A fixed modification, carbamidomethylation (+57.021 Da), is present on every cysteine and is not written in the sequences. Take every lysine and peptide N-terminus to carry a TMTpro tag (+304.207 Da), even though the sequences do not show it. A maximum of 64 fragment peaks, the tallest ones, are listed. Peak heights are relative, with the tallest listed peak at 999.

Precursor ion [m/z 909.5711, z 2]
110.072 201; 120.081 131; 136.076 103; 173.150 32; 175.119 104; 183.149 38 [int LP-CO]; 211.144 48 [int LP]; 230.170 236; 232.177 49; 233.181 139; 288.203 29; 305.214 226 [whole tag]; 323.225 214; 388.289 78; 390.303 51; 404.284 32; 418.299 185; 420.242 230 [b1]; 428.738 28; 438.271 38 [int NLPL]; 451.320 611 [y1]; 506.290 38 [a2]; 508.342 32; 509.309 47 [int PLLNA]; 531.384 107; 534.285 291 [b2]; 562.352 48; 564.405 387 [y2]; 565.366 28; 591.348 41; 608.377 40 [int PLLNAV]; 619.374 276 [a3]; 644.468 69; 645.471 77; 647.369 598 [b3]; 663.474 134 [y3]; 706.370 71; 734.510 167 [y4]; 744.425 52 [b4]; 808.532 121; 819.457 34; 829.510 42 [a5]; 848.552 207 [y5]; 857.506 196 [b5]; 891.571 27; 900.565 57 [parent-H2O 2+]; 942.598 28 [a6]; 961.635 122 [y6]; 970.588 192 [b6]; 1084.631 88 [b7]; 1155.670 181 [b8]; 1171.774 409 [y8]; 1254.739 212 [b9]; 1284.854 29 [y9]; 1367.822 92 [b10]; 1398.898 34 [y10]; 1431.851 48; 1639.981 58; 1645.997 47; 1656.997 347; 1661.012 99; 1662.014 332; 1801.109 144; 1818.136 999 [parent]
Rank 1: DNLPLLNAVLK 99%
Modified residues: only the fixed ones
Molecular formula: C71[13C]14H146N16[15N]4O22
Theoretical neutral mass: 1817.1272 Da
Precursor mass error: +0.3 ppm
Explained intensity: 65%
Backbone bonds with an ion: 10 of 10
Protein: phosphatidylinositol-3,4-bisphosphate 4-phosphatase (INPP4B, A0A9F5MYZ1)
Taxon: Python bivittatus
Neutral mass: 1817.128 Da
Order not shown by the fragments: none

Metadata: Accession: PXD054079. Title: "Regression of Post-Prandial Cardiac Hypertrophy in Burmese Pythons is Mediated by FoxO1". Biological source: Python bivittatus. Sample details: material: heart ventricle tissue; mixed: pooled feeding timepoints (TMT multiplex). Protein digestion was performed with trypsin. Recorded on Q Exactive HF-X. Where isotope peaks gave a fragment's charge, it was converted to its singly charged m/z.